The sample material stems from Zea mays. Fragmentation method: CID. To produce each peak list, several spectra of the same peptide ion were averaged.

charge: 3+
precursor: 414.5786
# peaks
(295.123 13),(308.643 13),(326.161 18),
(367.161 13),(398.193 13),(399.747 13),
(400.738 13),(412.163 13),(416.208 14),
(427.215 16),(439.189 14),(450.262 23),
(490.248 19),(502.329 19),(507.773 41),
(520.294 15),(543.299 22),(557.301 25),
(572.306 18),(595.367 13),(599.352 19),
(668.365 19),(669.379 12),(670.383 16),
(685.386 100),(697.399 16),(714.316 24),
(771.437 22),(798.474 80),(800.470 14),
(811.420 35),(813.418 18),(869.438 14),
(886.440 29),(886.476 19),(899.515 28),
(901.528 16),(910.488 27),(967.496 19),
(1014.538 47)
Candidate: KVN(+0.98)TLIRPDGK - 99%
Bond coverage: 7 of 10
Annotated peaks: y6 at 685.386; y7 at 798.474; y9 at 1014.538; y9^2 at 507.773; y8 at 899.515; y10^2 at 557.301; y8^2 at 450.262; y6-NH3 at 668.365; y5 at 572.306; b3-NH3 at 326.161; b4-NH3 at 427.215; y4 at 416.208; y4-H2O at 398.193; y6-NH3 iso1 at 669.379